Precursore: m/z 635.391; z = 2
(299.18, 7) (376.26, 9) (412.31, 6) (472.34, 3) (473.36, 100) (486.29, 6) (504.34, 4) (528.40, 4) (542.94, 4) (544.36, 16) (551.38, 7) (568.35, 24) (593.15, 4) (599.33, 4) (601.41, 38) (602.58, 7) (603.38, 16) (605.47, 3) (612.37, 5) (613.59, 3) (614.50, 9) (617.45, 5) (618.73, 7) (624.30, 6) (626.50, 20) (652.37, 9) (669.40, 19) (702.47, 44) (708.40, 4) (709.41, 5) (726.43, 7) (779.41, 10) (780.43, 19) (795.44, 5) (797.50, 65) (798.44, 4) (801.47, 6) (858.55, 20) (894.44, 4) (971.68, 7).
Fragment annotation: 376.26 -> y(1); 473.36 -> y(2); 544.36 -> y(3); 601.41 -> y(4); 702.47 -> y(5); 801.47 -> y(6); 858.55 -> y(7); 971.68 -> y(8); 486.29 -> y(8)++; 542.94 -> y(9)++; 299.18 -> b(3); 412.31 -> b(4); 568.35 -> b(6); 669.40 -> b(7); 726.43 -> b(8); 797.50 -> b(9); 894.44 -> b(10); 551.38 -> b(6)-NH3; 652.37 -> b(7)-NH3; 708.40 -> b(8)-H2O; 709.41 -> b(8)-NH3; 779.41 -> b(9)-H2O; 780.43 -> b(9)-NH3; 626.50 -> parent-H2O++; 602.58 -> y(4) iso1; 798.44 -> b(9) iso1
Best match: NALLGVTGAPK(+229.16) (0.99)
Mods: a TMT 6/10/11-plex tag on K11 | Chemical formula: C54[13C]4H101N14[15N]O16 | Calculated mass: 1268.7655 Da | Matched intensity: 86% | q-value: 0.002 | Taxon: Homo sapiens | Observed mass: 1268.767 Da

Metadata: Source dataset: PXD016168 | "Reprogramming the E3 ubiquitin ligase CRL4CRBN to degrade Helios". Species sampled: Homo sapiens. Protease used: trypsin. Fragmentation: CID; instrument: Orbitrap Fusion Lumos. Low-resolution MS/MS; allow 0.5 m/z on fragment masses.